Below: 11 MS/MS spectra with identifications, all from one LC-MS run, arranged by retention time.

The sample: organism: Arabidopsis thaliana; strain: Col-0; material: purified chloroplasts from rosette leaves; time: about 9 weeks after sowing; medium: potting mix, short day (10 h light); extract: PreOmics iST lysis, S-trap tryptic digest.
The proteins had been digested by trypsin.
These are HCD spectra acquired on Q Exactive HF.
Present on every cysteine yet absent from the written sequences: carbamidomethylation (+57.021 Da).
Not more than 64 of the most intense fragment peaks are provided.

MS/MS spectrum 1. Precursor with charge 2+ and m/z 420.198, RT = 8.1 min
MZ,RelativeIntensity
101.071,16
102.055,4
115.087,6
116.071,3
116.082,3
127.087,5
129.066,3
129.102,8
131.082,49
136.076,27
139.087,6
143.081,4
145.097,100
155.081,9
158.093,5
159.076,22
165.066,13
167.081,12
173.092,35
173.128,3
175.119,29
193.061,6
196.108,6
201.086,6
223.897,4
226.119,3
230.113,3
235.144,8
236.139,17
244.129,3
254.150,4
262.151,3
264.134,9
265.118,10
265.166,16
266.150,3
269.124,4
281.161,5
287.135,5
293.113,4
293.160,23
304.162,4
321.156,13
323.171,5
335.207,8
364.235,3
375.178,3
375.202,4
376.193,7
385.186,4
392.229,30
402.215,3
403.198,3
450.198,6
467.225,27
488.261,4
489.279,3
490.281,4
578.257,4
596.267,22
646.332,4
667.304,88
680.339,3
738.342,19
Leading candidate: TAAEYER
Certainty: 0.99
Modifications: none
Elemental formula: C35H54N10O14
Ion assignments:
m/z 175.119: y1
m/z 304.162: y2
m/z 467.225: y3
m/z 596.267: y4
m/z 667.304: y5
m/z 738.342: y6
m/z 173.092: b2
m/z 244.129: b3
m/z 158.093: y1-NH3
m/z 287.135: y2-NH3
m/z 450.198: y3-NH3
m/z 578.257: y4-H2O
m/z 155.081: b2-H2O
m/z 226.119: b3-H2O
m/z 145.097: a2
m/z 115.087: int(AA-CO)
m/z 143.081: int(AA)
m/z 201.086: int(AE)
m/z 265.118: int(EY-CO)
m/z 293.113: int(EY)
m/z 102.055: imm E
m/z 136.076: imm Y

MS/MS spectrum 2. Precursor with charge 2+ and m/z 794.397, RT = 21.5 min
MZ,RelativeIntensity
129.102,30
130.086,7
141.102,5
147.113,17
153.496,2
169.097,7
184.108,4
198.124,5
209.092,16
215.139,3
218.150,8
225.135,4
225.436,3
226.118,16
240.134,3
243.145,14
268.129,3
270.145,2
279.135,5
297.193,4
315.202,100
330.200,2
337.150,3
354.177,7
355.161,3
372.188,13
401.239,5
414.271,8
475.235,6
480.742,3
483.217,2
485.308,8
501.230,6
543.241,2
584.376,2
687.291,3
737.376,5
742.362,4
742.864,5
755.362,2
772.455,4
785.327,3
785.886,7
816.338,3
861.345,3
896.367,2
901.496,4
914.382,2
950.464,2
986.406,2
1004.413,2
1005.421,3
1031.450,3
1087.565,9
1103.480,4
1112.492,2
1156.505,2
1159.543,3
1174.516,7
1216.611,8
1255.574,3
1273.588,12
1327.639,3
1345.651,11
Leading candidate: NKEEGEESTVAVPAK
Certainty: 0.99
Modifications: none
Elemental formula: C66H110N18O27
Source protein: DUF2996 family protein (NDHV, A8MR59)
Position in protein: 62-76
Ion assignments:
m/z 147.113: y1
m/z 218.150: y2
m/z 315.202: y3
m/z 414.271: y4
m/z 485.308: y5
m/z 584.376: y6
m/z 772.455: y8
m/z 901.496: y9
m/z 1087.565: y11
m/z 1216.611: y12
m/z 1345.651: y13
m/z 737.376: y14++
m/z 243.145: b2
m/z 372.188: b3
m/z 501.230: b4
m/z 687.291: b6
m/z 816.338: b7
m/z 1004.413: b9
m/z 1103.480: b10
m/z 1174.516: b11
m/z 1273.588: b12
m/z 129.102: y1-H2O
m/z 130.086: y1-NH3
m/z 297.193: y3-H2O
m/z 1327.639: y13-H2O
m/z 225.135: b2-H2O
m/z 226.118: b2-NH3
m/z 354.177: b3-H2O
m/z 355.161: b3-NH3
m/z 483.217: b4-H2O
m/z 986.406: b9-H2O
m/z 543.241: b10-H2O++
m/z 1156.505: b11-H2O
m/z 1255.574: b12-H2O
m/z 785.886: precursor-NH3++
m/z 141.102: int(PA-CO)
m/z 169.097: int(PA)

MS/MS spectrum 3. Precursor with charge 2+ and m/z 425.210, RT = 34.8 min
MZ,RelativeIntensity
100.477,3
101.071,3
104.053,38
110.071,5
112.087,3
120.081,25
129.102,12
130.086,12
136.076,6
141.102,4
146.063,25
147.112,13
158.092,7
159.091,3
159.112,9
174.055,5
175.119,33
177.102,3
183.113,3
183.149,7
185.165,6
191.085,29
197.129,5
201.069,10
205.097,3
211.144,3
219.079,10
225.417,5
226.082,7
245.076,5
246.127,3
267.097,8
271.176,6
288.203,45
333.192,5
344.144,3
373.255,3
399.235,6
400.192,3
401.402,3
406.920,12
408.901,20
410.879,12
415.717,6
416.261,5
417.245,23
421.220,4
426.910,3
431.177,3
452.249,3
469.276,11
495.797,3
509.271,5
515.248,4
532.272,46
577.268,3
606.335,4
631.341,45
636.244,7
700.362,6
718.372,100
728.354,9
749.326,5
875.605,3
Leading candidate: MSVDEIR
Certainty: 0.99
Modifications: none
Elemental formula: C34H60N10O13S
Ion assignments:
m/z 175.119: y1
m/z 288.203: y2
m/z 417.245: y3
m/z 532.272: y4
m/z 631.341: y5
m/z 718.372: y6
m/z 219.079: b2
m/z 158.092: y1-NH3
m/z 271.176: y2-NH3
m/z 399.235: y3-H2O
m/z 515.248: y4-NH3
m/z 700.362: y6-H2O
m/z 201.069: b2-H2O
m/z 191.085: a2
m/z 245.076: int(DE)
m/z 344.144: int(VDE)
m/z 431.177: int(SVDE)
m/z 104.053: imm M
m/z 112.087: imm R-NH3

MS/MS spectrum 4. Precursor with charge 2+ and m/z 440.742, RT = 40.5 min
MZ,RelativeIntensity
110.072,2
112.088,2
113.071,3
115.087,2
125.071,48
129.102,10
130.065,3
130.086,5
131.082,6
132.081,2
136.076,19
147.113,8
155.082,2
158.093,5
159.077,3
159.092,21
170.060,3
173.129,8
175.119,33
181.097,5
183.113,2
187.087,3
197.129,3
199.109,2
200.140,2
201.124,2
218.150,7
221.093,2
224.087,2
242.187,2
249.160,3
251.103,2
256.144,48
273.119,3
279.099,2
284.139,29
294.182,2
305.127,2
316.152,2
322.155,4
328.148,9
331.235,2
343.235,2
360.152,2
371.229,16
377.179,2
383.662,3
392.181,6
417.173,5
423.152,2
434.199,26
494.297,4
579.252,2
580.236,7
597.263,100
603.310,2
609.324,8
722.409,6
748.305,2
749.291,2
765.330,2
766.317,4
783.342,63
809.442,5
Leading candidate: ASLDYIAK
Certainty: 0.90
Modifications: none
Elemental formula: C40H65N9O13
Ion assignments:
m/z 147.113: y1
m/z 218.150: y2
m/z 331.235: y3
m/z 494.297: y4
m/z 609.324: y5
m/z 722.409: y6
m/z 809.442: y7
m/z 159.077: b2
m/z 129.102: y1-H2O
m/z 130.086: y1-NH3
m/z 200.140: y2-H2O
m/z 201.124: y2-NH3
m/z 131.082: a2
m/z 136.076: imm Y

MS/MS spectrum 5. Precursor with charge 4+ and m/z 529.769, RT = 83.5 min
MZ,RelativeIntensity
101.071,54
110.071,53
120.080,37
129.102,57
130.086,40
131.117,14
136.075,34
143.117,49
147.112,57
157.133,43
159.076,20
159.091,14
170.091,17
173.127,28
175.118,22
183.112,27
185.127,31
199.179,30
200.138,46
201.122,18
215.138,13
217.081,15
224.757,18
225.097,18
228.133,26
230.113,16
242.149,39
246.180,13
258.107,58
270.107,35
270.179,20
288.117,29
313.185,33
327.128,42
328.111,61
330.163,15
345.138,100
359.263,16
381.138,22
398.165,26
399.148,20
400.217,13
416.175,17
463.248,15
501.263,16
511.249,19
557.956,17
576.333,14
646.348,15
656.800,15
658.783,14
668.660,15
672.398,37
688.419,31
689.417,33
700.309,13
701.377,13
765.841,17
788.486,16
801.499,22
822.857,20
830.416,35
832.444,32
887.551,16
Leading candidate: LNMSHGDHASHQITIDLVK
Certainty: 0.90
Modifications: none
Elemental formula: C90H146N28O29S
Source protein: Plastidial pyruvate kinase 3, chloroplastic (PKP3, Q93Z53)
Position in protein: 130-148
Ion assignments:
m/z 147.112: y1
m/z 246.180: y2
m/z 359.263: y3
m/z 688.419: y6
m/z 801.499: y7
m/z 228.133: b2
m/z 129.102: y1-H2O
m/z 130.086: y1-NH3
m/z 200.138: a2
m/z 101.071: imm Q
m/z 110.071: imm H

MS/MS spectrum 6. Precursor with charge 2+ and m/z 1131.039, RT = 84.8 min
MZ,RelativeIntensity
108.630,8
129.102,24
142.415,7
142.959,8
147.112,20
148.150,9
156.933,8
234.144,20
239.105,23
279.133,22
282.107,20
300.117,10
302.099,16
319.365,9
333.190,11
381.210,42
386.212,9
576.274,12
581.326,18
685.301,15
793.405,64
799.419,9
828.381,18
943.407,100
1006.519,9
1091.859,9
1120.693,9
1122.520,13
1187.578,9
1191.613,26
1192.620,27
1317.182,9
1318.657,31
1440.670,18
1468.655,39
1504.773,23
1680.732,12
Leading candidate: NDVVREDDPTNNVPDSIFSK
Certainty: 0.90
Modifications: none
Elemental formula: C95H149N27O37
Ion assignments:
m/z 147.112: y1
m/z 234.144: y2
m/z 381.210: y3
m/z 581.326: y5
m/z 793.405: y7
m/z 1006.519: y9
m/z 1318.657: y12
m/z 828.381: b7
m/z 943.407: b8
m/z 685.301: b12++
m/z 1468.655: b13
m/z 1680.732: b15
m/z 129.102: y1-H2O
m/z 1440.670: a13
m/z 1122.520: precursor-NH3++
m/z 282.107: int(PDS-H2O)
m/z 300.117: int(PDS)

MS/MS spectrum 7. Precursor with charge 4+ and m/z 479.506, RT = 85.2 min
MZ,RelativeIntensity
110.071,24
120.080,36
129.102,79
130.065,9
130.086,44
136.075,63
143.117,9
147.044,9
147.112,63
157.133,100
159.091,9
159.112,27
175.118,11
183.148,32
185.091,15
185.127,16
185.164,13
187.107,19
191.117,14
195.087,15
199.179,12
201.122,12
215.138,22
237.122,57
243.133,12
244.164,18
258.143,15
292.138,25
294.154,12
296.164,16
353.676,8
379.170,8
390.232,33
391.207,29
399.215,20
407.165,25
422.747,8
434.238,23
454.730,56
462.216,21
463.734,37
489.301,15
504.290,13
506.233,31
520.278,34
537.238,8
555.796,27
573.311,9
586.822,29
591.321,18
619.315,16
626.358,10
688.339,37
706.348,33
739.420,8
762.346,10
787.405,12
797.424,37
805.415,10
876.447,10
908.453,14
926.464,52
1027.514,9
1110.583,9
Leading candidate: DPGHVLSVAIEGNHVGSVK
Certainty: 0.99
Modifications: none
Elemental formula: C83H135N25O27
Source protein: Fatty-acid-binding protein 1 (FAP1, Q9M1X2)
Position in protein: 224-242
Ion assignments:
m/z 147.112: y1
m/z 390.232: y4
m/z 489.301: y5
m/z 626.358: y6
m/z 797.424: y8
m/z 399.215: y8++
m/z 926.464: y9
m/z 463.734: y9++
m/z 520.278: y10++
m/z 1110.583: y11
m/z 555.796: y11++
m/z 407.165: b4
m/z 506.233: b5
m/z 619.315: b6
m/z 706.348: b7
m/z 353.676: b7++
m/z 805.415: b8
m/z 876.447: b9
m/z 129.102: y1-H2O
m/z 130.086: y1-NH3
m/z 187.107: y4-NH3++
m/z 908.453: y9-H2O
m/z 454.730: y9-H2O++
m/z 688.339: b7-H2O
m/z 787.405: b8-H2O
m/z 185.091: a2
m/z 379.170: a4
m/z 591.321: a6
m/z 157.133: int(AI-CO)
m/z 185.127: int(AI)
m/z 195.087: int(GH)
m/z 201.122: int(LS)
m/z 215.138: int(IE-CO)
m/z 243.133: int(IE)
m/z 258.143: int(SVA)
m/z 292.138: int(PGH)
m/z 294.154: int(GHV)
m/z 391.207: int(PGHV)
m/z 504.290: int(PGHVL)
m/z 110.071: imm H

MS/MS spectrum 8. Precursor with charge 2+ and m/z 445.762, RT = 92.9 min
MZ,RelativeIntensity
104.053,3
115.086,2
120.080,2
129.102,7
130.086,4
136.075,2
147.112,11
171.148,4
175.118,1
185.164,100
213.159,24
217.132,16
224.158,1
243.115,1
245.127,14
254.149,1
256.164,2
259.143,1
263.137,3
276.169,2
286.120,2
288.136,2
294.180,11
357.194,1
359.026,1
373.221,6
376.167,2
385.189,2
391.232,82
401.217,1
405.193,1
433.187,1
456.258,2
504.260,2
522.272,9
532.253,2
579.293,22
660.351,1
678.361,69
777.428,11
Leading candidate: LVVGMPFK
Certainty: 0.99
Modifications: none
Elemental formula: C43H71N9O9S
Ion assignments:
m/z 147.112: y1
m/z 294.180: y2
m/z 391.232: y3
m/z 522.272: y4
m/z 579.293: y5
m/z 678.361: y6
m/z 777.428: y7
m/z 213.159: b2
m/z 129.102: y1-H2O
m/z 130.086: y1-NH3
m/z 276.169: y2-H2O
m/z 373.221: y3-H2O
m/z 504.260: y4-H2O
m/z 185.164: a2
m/z 217.132: int(PF-CO)
m/z 245.127: int(PF)
m/z 256.164: int(VVG)
m/z 286.120: int(GMP)
m/z 288.136: int(VGM)
m/z 376.167: int(MPF)
m/z 385.189: int(VGMP)
m/z 433.187: int(GMPF)
m/z 104.053: imm M
m/z 120.080: imm F

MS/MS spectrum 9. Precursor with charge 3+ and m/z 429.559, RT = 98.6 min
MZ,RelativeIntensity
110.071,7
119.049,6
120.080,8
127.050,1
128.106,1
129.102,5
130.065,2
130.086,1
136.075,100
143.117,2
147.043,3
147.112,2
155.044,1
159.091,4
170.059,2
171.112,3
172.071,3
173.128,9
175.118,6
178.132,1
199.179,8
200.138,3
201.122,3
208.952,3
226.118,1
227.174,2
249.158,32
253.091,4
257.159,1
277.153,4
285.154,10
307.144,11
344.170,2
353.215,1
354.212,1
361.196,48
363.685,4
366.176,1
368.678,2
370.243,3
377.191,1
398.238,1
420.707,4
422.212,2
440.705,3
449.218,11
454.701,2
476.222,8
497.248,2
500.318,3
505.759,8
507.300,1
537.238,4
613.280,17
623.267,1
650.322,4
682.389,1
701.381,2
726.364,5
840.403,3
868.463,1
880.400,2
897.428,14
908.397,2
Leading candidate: YLLGNLHDWR
Certainty: 0.99
Modifications: none
Elemental formula: C60H87N17O15
Ion assignments:
m/z 175.118: y1
m/z 361.196: y2
m/z 476.222: y3
m/z 613.280: y4
m/z 307.144: y4++
m/z 726.364: y5
m/z 363.685: y5++
m/z 840.403: y6
m/z 420.707: y6++
m/z 897.428: y7
m/z 449.218: y7++
m/z 505.759: y8++
m/z 277.153: b2
m/z 344.170: y2-NH3
m/z 880.400: y7-NH3
m/z 440.705: y7-NH3++
m/z 497.248: y8-NH3++
m/z 249.158: a2
m/z 143.117: int(LG-CO)
m/z 171.112: int(LG)
m/z 172.071: int(GN)
m/z 199.179: int(LL-CO)
m/z 227.174: int(LL)
m/z 253.091: int(HD)
m/z 285.154: int(LGN)
m/z 366.176: int(LHD)
m/z 398.238: int(LLGN)
m/z 422.212: int(GNLH)
m/z 110.071: imm H
m/z 136.075: imm Y
m/z 159.091: imm W

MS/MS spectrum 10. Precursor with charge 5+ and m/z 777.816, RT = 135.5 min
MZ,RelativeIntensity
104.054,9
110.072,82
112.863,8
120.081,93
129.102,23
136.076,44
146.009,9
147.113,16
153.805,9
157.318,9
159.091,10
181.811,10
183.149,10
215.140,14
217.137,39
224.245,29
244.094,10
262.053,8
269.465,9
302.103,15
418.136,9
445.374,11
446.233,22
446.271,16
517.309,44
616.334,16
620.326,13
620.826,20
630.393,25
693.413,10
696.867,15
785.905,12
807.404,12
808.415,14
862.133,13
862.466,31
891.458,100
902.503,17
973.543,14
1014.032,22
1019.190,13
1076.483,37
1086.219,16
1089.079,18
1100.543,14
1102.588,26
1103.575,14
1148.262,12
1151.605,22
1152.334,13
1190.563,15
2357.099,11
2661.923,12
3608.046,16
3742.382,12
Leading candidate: MIYRPDNGEILGVHIFGLHAADLIHEASNAIALGTR
Certainty: 0.90
Modifications: none
Elemental formula: C173H274N50O50S
Ion assignments:
m/z 446.271: y4
m/z 517.309: y5
m/z 630.393: y6
m/z 902.503: y9
m/z 973.543: y10
m/z 1102.588: y11
m/z 620.326: y12++
m/z 1089.079: y21++
m/z 1076.483: b9
m/z 807.404: b22+++
m/z 217.137: a2
m/z 104.054: imm M
m/z 110.072: imm H
m/z 120.081: imm F
m/z 136.076: imm Y
m/z 620.826: y12++ isotope

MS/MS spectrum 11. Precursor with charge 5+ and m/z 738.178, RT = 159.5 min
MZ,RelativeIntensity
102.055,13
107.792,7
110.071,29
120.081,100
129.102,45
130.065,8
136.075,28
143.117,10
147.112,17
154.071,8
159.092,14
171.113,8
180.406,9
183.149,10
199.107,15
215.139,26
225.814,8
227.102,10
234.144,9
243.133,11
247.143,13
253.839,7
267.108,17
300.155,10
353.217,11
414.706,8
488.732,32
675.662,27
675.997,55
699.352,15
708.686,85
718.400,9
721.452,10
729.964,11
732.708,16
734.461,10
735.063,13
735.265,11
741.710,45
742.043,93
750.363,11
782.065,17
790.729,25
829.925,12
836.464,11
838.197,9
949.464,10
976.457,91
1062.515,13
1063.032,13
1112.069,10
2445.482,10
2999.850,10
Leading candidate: HEGSVATIGITAHAQDHLGEVVFVELPEDNTSVSK
Certainty: 0.90
Modifications: none
Elemental formula: C160H252N44O56
Ion assignments:
m/z 147.112: y1
m/z 234.144: y2
m/z 750.363: y7
m/z 976.457: y9
m/z 488.732: y9++
m/z 267.108: b2
m/z 675.662: b20+++
m/z 1062.515: b21++
m/z 708.686: b21+++
m/z 741.710: b22+++
m/z 790.729: b23+++
m/z 129.102: y1-H2O
m/z 143.117: int(VA-CO)
m/z 171.113: int(VA)
m/z 199.107: int(PE-CO)
m/z 215.139: int(TI)
m/z 227.102: int(PE)
m/z 243.133: int(EL)
m/z 247.143: int(VF)
m/z 300.155: int(LGE)
m/z 102.055: imm E
m/z 110.071: imm H
m/z 120.081: imm F
m/z 675.997: b20+++ isotope
m/z 742.043: b22+++ isotope